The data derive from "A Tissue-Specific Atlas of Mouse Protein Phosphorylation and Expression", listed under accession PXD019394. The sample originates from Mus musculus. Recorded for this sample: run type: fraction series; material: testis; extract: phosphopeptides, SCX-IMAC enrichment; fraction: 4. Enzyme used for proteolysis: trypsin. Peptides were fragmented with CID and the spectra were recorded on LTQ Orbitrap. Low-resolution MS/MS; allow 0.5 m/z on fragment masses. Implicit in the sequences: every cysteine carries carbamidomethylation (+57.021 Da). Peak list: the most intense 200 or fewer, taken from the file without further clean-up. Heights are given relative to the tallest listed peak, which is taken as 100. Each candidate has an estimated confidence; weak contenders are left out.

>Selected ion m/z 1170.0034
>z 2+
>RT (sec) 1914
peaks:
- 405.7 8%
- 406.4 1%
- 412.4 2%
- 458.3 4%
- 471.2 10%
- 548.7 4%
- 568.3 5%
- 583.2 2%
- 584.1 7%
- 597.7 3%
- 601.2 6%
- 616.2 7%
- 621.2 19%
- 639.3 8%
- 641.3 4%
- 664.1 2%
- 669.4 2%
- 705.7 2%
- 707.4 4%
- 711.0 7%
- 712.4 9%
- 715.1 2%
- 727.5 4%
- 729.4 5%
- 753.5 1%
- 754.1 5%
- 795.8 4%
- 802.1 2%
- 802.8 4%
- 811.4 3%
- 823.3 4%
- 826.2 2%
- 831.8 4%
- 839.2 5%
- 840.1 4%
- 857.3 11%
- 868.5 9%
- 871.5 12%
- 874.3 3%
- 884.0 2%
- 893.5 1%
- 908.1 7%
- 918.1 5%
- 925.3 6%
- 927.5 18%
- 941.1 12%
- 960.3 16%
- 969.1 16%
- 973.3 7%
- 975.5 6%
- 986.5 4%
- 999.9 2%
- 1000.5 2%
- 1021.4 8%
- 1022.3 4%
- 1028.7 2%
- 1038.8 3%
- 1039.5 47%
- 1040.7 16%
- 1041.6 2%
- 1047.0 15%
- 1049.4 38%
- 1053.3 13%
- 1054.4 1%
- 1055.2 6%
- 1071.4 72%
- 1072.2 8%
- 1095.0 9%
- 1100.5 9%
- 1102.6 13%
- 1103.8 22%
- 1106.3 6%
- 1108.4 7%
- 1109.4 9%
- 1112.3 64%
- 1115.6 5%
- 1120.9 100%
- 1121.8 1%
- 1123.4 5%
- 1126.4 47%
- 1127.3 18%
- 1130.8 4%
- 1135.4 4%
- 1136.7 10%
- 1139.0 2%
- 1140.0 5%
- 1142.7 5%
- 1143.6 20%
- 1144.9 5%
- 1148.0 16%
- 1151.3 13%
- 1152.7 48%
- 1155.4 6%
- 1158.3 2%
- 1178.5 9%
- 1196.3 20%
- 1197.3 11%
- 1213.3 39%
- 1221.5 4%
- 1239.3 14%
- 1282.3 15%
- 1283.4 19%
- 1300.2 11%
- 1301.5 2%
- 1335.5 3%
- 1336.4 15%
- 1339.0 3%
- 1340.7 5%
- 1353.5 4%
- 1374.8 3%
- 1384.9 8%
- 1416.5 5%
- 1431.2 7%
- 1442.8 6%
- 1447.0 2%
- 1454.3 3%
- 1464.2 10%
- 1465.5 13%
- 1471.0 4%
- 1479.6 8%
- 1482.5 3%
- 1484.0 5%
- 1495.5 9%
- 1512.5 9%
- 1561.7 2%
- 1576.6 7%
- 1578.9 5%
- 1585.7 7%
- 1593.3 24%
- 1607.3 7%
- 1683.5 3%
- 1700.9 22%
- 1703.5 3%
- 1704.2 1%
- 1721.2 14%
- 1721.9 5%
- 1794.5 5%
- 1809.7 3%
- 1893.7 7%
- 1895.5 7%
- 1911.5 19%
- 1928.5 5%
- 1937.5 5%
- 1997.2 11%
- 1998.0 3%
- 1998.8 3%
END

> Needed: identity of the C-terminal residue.
Lysine (K)

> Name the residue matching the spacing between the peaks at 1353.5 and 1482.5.
The spacing comes out at 129.0. That corresponds to glutamate (E), residue mass 129.0.

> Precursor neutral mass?
First m/z − 1.00728, then × 2: 2337.992 Da.

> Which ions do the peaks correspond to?
412.4 (y4-H3PO4); 583.2 (b5-H2O); 601.2 (b5); 621.2 (y5-H2O); 639.3 (y5); 712.4 (b6-NH3); 729.4 (b6); 857.3 (b7); 868.5 (y7); 986.5 (b8); 1021.4 (y9-H2O); 1022.3 (y9-H2O 13C); 1028.7 (y10-H3PO4); 1039.5 (y9); 1040.7 (y9 13C); 1049.4 (y18++); 1100.5 (b9); 1108.4 (y10-H2O); 1109.4 (y10-NH3); 1120.9 (parent-H3PO4++); 1126.4 (y10); 1127.3 (y10 13C); 1213.3 (b10); 1221.5 (y11-H2O); 1335.5 (y12-H2O); 1340.7 (b12-NH3); 1353.5 (y12); 1482.5 (y13); 1585.7 (b14); 1700.9 (b15); 1809.7 (y16)

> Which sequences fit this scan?
IQCQAQQENLSGNNDEVS(+79.97)PK
Assignment confidence: firm, 99%
Close rivals: n/a